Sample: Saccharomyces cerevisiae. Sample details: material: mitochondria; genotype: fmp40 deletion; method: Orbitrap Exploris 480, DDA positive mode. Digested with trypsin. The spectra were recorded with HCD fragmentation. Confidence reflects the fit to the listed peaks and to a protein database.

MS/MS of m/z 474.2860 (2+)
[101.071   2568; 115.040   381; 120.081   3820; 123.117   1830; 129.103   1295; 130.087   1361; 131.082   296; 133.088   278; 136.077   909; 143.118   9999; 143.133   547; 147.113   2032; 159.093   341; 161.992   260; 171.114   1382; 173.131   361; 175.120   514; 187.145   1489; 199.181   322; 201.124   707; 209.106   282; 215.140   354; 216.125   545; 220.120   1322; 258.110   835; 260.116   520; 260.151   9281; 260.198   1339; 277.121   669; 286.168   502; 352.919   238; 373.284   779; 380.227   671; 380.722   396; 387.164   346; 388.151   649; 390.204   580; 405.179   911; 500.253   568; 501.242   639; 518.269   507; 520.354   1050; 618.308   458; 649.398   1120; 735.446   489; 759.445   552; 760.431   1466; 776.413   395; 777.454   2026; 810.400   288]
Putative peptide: GLQEFLLK
Match probability: 0.99
Modified residues: none
Precursor mass error: +9.1 ppm
Matched intensity: 58%
Bond coverage: 6 of 7
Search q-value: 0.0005
Protein match: Sigma-like sequence protein 1, mitochondrial (SLS1, P42900)
Organism: Saccharomyces cerevisiae
Precursor neutral mass: 946.557 Da
Residues the ladder does not order: G1-L2
Interpreted peaks:
101.071,Imm-Q
120.081,Imm-F
129.103,y(1)-18
130.087,y(1)-17
143.118,a(2)
147.113,y(1)
171.114,b(2)
258.110,int(QE)
260.198,y(2)
277.121,int(EF)
373.284,y(3)
380.227,y(6)-18^2
380.722,y(6)-17^2
390.204,int(EFL)
405.179,int(QEF)
520.354,y(4)
649.398,y(5)
759.445,y(6)-18
760.431,y(6)-17
777.454,y(6)